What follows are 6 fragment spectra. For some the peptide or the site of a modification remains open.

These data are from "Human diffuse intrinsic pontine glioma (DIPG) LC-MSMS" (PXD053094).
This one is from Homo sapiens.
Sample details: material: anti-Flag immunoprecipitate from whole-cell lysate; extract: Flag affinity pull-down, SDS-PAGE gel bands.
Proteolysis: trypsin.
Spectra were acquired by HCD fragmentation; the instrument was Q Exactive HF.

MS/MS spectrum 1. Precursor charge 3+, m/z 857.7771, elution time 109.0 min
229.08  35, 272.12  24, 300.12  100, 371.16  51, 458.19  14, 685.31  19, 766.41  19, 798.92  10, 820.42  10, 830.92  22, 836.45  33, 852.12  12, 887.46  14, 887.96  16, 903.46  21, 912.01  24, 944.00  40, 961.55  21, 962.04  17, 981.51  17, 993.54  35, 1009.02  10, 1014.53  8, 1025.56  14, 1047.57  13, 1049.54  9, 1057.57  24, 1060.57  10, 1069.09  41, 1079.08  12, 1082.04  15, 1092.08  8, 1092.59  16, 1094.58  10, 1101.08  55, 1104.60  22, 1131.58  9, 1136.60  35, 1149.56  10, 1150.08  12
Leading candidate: ADAAS[Phospho]QVLLGSGLTILSQPLM[Oxidation]YVK [less likely]; ADAASQVLLGSGLT[Phospho]ILSQPLM[Oxidation]YVK [less likely]; ADAASQVLLGS[Phospho]GLTILSQPLM[Oxidation]YVK [less likely]
Same sequence; the site is what is uncertain.
Explained peaks (best match): 766.41 -> y6, 836.45 -> precursor-CH4SO(3+), 981.51 -> y8, 1094.58 -> y9

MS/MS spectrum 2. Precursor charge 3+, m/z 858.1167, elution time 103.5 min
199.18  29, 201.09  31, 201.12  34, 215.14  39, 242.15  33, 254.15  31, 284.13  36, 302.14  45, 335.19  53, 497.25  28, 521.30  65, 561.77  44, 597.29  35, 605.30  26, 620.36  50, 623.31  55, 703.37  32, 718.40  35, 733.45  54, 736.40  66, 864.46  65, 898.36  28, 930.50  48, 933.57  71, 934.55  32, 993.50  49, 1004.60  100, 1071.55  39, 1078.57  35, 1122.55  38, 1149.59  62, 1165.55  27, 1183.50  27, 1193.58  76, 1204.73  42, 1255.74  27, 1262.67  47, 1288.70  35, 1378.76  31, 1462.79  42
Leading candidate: HVVDATLQEEAC[Propionamide]SLASLLVSVTSK via the M+1 peak [almost certain]
Modifications: propionamide on C12; Calculated monoisotopic mass: 2570.3262 Da
Explained peaks: 201.09 -> int(EA), 201.12 -> int(SL), 215.14 -> int(TL), 242.15 -> int(LQ), 335.19 -> y3, 497.25 -> b9(2+), 521.30 -> y5, 561.77 -> b10(2+), 597.29 -> b11(2+), 605.30 -> b6-H2O, 620.36 -> y6, 623.31 -> b6, 718.40 -> b7-H2O, 733.45 -> y7, 736.40 -> b7, 864.46 -> b8, 933.57 -> y9, 993.50 -> b9, 1004.60 -> y10, 1122.55 -> b10, 1193.58 -> b11, 1204.73 -> y12, 1378.76 -> y13

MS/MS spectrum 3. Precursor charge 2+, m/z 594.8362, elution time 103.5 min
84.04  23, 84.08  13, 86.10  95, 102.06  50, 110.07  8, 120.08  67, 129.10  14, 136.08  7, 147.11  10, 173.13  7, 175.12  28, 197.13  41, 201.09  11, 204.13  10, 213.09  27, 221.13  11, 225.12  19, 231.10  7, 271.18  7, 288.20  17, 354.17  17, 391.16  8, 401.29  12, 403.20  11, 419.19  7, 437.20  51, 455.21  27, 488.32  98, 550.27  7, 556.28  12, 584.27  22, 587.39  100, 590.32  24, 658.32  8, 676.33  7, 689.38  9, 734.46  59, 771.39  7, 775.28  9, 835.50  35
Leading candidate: E[Dehydrated]IETFVSLLR [about even]; EIE[Dehydrated]TFVSLLR [about even]
Same sequence; the site is what is uncertain.
Explained peaks (best match): 84.04 -> a1, 86.10 -> immonium L/I, 102.06 -> immonium E, 120.08 -> immonium F, 175.12 -> y1, 197.13 -> a2, 213.09 -> int(ET-H2O), 225.12 -> b2, 231.10 -> int(ET), 271.18 -> y2-NH3, 288.20 -> y2, 354.17 -> b3, 401.29 -> y3, 437.20 -> b4-H2O, 455.21 -> b4, 488.32 -> y4, 584.27 -> b5-H2O, 587.39 -> y5, 734.46 -> y6, 835.50 -> y7

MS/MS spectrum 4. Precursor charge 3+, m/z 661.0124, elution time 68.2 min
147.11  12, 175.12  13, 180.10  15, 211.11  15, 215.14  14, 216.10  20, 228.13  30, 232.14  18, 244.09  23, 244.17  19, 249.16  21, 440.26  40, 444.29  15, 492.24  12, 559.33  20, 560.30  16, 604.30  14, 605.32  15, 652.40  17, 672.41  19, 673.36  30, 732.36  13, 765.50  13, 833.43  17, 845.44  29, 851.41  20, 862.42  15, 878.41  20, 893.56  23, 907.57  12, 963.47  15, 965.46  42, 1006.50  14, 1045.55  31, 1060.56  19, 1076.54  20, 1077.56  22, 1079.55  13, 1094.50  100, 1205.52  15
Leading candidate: FSQRPFDKLEQLSSGNK [highly likely]
Modifications: none; Calculated monoisotopic mass: 1980.0065 Da; Cleavage: one end was not made by the enzyme
Explained peaks: 147.11 -> y1, 492.24 -> y5, 560.30 -> b9(2+), 605.32 -> y6, 862.42 -> y8, 878.41 -> b7, 1006.50 -> b8

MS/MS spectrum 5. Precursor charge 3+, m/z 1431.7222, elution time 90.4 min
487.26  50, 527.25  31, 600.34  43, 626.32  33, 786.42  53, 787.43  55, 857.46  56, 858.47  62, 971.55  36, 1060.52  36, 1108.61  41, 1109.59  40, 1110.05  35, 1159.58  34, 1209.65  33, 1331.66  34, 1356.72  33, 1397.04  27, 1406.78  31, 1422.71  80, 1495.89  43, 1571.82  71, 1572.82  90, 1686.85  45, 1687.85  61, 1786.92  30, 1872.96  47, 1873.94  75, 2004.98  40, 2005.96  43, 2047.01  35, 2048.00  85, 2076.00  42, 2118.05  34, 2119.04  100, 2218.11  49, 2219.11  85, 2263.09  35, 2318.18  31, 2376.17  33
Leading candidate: MVLDAVTLNNLEIFLNGTN[Deamidated]GSTEGTLLERVDTC[Propionamide]HTPFGK via the M+1 peak [less likely]; MVLDAVTLNNLEIFLNGTNGSTEGTLLERVDTC[Propionamide]HTPFGK via the M+2 peak [less likely]; MVLDAVTLNNLEIFLN[Deamidated]GTNGSTEGTLLERVDTC[Propionamide]HTPFGK via the M+1 peak [less likely]
Deamidation and a 13C precursor both add about 1 Da.
Explained peaks (best match): 1110.05 -> y20(2+), 1331.66 -> y11, 1686.85 -> y14, 1687.85 -> y14 M+1, 1872.96 -> y34-H2O(2+), 2218.11 -> b21, 2219.11 -> y20

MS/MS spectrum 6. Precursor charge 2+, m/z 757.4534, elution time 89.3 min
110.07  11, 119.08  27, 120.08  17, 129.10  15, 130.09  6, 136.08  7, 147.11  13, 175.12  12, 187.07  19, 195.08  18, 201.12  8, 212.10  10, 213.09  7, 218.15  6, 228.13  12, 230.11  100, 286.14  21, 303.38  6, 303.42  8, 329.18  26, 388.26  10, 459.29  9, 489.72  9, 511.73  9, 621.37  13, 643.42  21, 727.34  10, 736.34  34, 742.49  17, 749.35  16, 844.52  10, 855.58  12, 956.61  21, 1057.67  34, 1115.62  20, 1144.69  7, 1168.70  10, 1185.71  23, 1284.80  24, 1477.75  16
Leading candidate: TQVQTTLVALAGLAK [almost certain]
Modifications: none; Calculated monoisotopic mass: 1512.8875 Da; Cleavage: one end was not made by the enzyme
Explained peaks: 129.10 -> y1-H2O, 130.09 -> y1-NH3, 147.11 -> y1, 201.12 -> y2-NH3, 212.10 -> b2-H2O, 213.09 -> b2-NH3, 218.15 -> y2, 228.13 -> int(QV), 230.11 -> b2, 329.18 -> b3, 388.26 -> y4, 459.29 -> y5, 643.42 -> y7, 742.49 -> y8, 956.61 -> y10, 1057.67 -> y11, 1168.70 -> y12-NH3, 1284.80 -> y13